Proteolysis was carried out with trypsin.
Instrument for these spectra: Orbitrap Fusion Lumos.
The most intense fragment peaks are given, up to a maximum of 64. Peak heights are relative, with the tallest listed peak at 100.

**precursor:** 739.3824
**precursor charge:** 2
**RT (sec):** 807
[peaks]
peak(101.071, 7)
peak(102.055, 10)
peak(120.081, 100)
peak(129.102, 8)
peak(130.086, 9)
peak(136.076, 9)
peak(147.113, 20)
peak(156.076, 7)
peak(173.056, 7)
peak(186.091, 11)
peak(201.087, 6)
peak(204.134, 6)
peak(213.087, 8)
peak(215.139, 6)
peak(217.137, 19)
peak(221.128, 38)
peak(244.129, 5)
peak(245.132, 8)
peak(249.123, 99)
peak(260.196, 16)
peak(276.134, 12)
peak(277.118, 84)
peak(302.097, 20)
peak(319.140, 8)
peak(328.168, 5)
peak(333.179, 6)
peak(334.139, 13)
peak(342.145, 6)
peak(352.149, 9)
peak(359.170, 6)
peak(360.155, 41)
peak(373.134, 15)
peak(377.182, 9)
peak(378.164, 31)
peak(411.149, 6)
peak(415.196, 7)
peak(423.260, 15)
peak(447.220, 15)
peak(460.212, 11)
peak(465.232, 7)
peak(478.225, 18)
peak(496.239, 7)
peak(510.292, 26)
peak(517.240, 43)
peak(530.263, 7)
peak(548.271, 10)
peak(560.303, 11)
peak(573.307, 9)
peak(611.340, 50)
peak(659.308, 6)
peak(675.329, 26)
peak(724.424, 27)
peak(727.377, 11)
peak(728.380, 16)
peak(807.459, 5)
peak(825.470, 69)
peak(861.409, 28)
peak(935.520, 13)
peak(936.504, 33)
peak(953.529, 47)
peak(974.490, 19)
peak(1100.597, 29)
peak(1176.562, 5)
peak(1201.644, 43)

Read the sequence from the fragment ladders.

Precursor at m/z 739.3824 and 2+, hence neutral mass 1476.750 Da.

y series, read from the C-terminus, starting from water plus a proton (19.018):
y1 147.113: +128.095 = K
y2 260.196: +113.083 = L/I
y3 423.260: +163.064 = Y
y4 510.292: +87.032 = S
y5 611.340: +101.048 = T
y6 724.424: +113.084 = L/I
y7 825.470: +101.046 = T
y8 953.529: +128.059 = Q
y9 1100.597: +147.068 = F
y10 1201.644: +101.047 = T
Gap between the last y ion and the whole peptide (MH+): 276.11 = a gap that fits E + F (order open)

b ladder (N-terminus first), start = proton (1.007):
b2 277.118: +276.111 = a gap that fits E + F (order open)
b3 378.164: +101.046 = T

Sequence with mass gaps: (276.111 Da)TFQTLTSYLK. Each L may be isoleucine.

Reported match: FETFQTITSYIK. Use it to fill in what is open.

276.111 Da is FE, whose residues add up to 276.111.
Total: 1476.750 Da calculated, 1476.750 Da from the precursor.

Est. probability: 99%
Assigned peaks: immonium Q at 101.071; immonium E at 102.055; immonium F at 120.081; y1-H2O at 129.102; y1-NH3 at 130.086; immonium Y at 136.076; y1 at 147.113; internal-TI at 215.139; a2 at 249.123; y2 at 260.196; internal-FQ at 276.134; b2 at 277.118; internal-TSY-H2O at 334.139; internal-TSY at 352.149; internal-TFQ-H2O at 359.170; b3-H2O at 360.155; internal-TFQ at 377.182; b3 at 378.164; y3 at 423.260; internal-ITSY at 465.232; internal-TFQT at 478.225; y4 at 510.292; y5 at 611.340; y6 at 724.424; y7-H2O at 807.459; y7 at 825.470; y8-H2O at 935.520; y8-NH3 at 936.504; y8 at 953.529; y9 at 1100.597; y10 at 1201.644